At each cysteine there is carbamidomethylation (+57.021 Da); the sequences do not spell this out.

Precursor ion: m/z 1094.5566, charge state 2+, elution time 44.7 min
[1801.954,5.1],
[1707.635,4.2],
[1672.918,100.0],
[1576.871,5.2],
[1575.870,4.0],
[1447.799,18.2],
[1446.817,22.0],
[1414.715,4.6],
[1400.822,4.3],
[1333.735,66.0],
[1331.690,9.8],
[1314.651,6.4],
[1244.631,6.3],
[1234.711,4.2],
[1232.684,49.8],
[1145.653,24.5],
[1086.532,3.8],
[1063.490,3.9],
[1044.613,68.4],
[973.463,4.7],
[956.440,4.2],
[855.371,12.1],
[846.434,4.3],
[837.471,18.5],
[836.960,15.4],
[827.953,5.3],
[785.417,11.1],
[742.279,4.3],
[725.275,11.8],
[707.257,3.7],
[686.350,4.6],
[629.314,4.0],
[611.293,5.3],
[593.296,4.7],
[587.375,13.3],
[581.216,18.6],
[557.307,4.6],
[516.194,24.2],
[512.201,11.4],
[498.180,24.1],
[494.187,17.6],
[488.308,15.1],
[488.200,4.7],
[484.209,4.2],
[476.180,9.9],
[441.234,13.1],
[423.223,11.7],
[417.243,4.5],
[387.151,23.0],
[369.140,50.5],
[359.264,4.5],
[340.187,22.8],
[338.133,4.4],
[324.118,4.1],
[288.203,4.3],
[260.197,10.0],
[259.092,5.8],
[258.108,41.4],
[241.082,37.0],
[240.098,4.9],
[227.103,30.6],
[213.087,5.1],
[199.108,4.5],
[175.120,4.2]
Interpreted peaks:
260.197  y2 +IK
359.264  y3 +V
488.308  y4 +E
587.375  y5 +V
1044.613  y9
1145.653  y10 +T
1232.684  y11 +S
1333.735  y12 +T
1446.817  y13 +L
1575.870  y14 +E
1672.918  y15 +P
836.960  y15^2
1801.954  y16 +E
259.092  b2 +EE
387.151  b3 +Q
516.194  b4 +E
855.371  b7 +PEL
827.953  y15-H2O^2
241.082  b2-H2O
369.140  b3-H2O
498.180  b4-H2O
488.200  a4
199.108  TP internal
227.103  EP internal
240.098  EQ-H2O internal
258.108  EQ internal
340.187  PEL internal
441.234  PELT internal
557.307  PNFVV internal
629.314  PELTST internal
686.350  PNFVVE internal
1576.871  y14 isotope
Peptide call: EEQEPELTSTPNFVVEVIK
ID confidence: firm
PTMs: none | Calculated monoisotopic mass: 2187.0947 Da | Precursor error: +1.8 ppm | Explained intensity: 75% | Backbone bonds with an ion: 13 of 18 | From protein: Complement component 1 Q subcomponent-binding protein, mitochondrial (C1QBP, Q07021) | Precursor neutral mass: 2187.099 Da | Order not fixed by the main ion series: P11-V14, I18-K19

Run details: The analysed material came from Homo sapiens. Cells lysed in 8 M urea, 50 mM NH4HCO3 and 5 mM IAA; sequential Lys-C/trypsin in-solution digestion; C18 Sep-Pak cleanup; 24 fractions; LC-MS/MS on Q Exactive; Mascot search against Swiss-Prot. Conditions of this sample: run type: fraction series; strain: Hep3B; material: cells; health: hepatocellular carcinoma; method: Q Exactive, data-dependent LC-MS/MS; fraction: fraction 2. Which fragmentation method? HCD.